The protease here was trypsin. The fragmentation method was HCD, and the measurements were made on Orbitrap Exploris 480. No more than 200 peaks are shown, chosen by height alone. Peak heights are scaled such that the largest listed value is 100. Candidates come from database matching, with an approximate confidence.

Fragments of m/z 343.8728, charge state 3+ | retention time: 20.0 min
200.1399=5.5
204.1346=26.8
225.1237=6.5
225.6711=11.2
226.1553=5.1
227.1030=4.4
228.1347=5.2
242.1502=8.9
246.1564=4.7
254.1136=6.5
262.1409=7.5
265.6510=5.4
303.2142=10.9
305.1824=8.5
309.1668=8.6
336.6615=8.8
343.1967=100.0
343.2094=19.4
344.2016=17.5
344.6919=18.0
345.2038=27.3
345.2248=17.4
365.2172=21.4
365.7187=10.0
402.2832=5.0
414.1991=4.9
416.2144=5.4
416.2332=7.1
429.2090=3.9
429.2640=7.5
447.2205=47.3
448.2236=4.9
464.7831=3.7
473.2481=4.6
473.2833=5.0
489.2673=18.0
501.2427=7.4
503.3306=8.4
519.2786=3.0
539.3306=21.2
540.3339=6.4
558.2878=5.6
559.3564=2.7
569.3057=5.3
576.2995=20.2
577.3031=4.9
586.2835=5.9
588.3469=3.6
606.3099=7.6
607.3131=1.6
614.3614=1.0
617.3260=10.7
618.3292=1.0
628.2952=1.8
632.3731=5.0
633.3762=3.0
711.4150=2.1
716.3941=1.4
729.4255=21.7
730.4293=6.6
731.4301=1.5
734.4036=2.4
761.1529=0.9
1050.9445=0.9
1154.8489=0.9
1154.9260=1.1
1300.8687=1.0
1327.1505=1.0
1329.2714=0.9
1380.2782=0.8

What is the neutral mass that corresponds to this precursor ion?
It is 1028.597 Da, since (m/z − 1.00728) × 3 gives that value.

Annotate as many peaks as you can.
303.2142 y2, 365.2172 y6++, 365.7187 y6++ iso1, 402.2832 y3, 429.2640 y7++, 464.7831 y8++, 503.3306 y4, 614.3614 y5-H2O, 632.3731 y5, 633.3762 y5 iso1, 711.4150 y6-H2O, 729.4255 y6, 730.4293 y6 iso1, 731.4301 y6 iso2

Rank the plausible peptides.
TAKPETVKR, confident, 99%